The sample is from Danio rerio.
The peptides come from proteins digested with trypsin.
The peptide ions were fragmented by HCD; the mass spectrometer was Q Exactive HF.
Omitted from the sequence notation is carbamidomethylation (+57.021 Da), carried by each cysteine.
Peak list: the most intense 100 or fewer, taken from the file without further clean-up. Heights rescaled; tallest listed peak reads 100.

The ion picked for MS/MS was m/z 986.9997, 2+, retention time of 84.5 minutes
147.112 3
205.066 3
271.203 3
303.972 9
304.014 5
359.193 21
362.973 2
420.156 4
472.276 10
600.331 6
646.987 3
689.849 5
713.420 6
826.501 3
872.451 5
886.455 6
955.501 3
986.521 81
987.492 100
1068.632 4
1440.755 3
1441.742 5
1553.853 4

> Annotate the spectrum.
147.112	y1
359.193	y3
472.276	y4
600.331	y5
713.420	y6
826.501	y7
1068.632	y9
1440.755	y12
1553.853	y13
420.156	b4
205.066	int(GM[+15.9949])

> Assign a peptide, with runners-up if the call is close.
#1 SQGM[+15.9949]LDEQELLIQLPDK, probability 99%

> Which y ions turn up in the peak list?
y1, y3, y4, y5, y6, y7, y9, y12 and y13.

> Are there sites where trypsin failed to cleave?
No missed cleavages.

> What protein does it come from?
Uncharacterized protein cngb1a isoform X1 (cngb1a, A0A8M3AS70), residues 1007 to 1023.

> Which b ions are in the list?
b4.